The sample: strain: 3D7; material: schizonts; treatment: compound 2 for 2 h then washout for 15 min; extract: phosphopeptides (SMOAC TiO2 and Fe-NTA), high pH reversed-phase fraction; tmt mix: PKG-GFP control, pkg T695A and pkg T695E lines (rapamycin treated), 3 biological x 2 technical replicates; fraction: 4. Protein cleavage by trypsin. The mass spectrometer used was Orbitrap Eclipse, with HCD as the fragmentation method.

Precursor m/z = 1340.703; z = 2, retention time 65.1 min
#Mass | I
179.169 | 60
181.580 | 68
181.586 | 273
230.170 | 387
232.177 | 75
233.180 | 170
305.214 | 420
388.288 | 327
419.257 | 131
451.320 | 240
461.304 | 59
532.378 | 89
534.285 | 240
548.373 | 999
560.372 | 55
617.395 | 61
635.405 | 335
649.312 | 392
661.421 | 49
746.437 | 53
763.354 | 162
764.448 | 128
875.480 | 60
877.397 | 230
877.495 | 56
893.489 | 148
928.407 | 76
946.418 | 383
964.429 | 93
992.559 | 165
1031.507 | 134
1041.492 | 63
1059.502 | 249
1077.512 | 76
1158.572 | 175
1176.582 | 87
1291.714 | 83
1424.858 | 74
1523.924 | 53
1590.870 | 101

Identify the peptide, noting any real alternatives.
(tmtpro)-NDDNNS(ph)IVK(tmtpro)VEESPK(tmtpro)
Confidence in the match: 99%

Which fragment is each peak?
548.373 → y2
305.214 → whole tag
649.312 → b3
946.418 → b6-H3PO4
635.405 → y3
1059.502 → b7-H3PO4
451.320 → y1
534.285 → b2
877.397 → b5
1158.572 → b8-H3PO4
992.559 → y6
763.354 → b4
893.489 → y5
419.257 → b1
764.448 → y4
1590.870 → b9-H3PO4
532.378 → int. VK(tmtpro)
1291.714 → precursor-H3PO4²⁺
1424.858 → y7
617.395 → y3-H2O
875.480 → y5-H2O
746.437 → y4-H2O
1523.924 → y8
661.421 → int. K(tmtpro)VE

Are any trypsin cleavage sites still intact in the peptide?
1 skipped, after K9.

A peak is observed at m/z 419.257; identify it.
The peak at m/z 419.257 belongs to b1, i.e. the first residue (N), charge 1+.

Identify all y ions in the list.
y1, y2, y3, y4, y5, y6, y7 and y8.